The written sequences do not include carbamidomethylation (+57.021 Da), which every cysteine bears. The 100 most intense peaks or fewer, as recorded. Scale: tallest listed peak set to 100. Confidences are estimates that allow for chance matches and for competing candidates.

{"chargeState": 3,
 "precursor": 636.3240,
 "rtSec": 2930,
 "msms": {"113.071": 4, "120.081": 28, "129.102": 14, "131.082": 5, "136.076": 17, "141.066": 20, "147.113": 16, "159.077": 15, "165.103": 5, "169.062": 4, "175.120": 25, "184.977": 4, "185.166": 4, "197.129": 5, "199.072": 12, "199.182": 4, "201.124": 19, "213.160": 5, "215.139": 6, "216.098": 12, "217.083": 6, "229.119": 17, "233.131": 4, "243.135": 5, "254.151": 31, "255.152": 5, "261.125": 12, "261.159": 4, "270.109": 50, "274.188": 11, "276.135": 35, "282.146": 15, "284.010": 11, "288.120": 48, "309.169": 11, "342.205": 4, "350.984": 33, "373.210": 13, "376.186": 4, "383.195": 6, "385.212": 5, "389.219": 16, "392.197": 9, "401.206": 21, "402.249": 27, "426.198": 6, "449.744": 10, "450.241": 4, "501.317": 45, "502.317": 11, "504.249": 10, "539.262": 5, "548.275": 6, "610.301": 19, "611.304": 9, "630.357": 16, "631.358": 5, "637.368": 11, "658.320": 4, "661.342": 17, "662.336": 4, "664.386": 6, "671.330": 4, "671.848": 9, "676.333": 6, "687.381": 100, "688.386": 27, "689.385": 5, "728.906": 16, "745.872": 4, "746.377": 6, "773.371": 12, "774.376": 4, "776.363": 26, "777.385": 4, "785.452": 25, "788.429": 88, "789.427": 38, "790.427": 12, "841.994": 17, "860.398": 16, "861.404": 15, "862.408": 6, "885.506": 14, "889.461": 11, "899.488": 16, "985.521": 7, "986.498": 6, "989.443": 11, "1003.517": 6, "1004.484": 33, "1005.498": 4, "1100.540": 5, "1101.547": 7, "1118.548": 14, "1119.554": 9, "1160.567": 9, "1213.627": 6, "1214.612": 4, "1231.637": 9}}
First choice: ASEIFQLDSQTGEVQVR (almost certain, 99%)
Chemical formula: C81H131N23O30; Monoisotopic mass: 1905.9432 Da; Intensity explained: 59%; Cleavages seen: 14 of 16; From protein: Protocadherin gamma-A11 (PCDHGA11, Q9Y5H2); Residues: 289-305; Protein's organism: Homo sapiens
Fragment assignments: y1 175.120; y2 274.188; y3 402.249; y4 501.317; y5 630.357; y6 687.381; y7 788.429; y9 1003.517; y10 1118.548; y11 1231.637; b2 159.077; b3 288.120; b4 401.206; b5 548.275; b6 676.333; y8-H2O 2+ 449.744; y9-NH3 986.498; y10-H2O 1100.540; y11-H2O 1213.627; y11-NH3 1214.612; b2-H2O 141.066; b3-H2O 270.109; b4-H2O 383.195; b6-H2O 658.320; a2 131.082; a4 373.210; int. SE-H2O 199.072; int. LD-CO 201.124; int. EI-CO 215.139; int. SQ 216.098; int. SE 217.083; int. LD 229.119; int. EI 243.135; int. IF 261.159; int. FQ 276.135; int. IFQ 389.219; int. FQLD 504.249; imm F 120.081; y8-H2O 2+ iso1 450.241; y4 iso1 502.317; y5 iso1 631.358; y6 iso1 688.386; y6 iso2 689.385; y7 iso1 789.427; y7 iso2 790.427; y10 iso1 1119.554

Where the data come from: The sample is from Homo sapiens. Cleavage enzyme: trypsin. Fragmentation mode: HCD.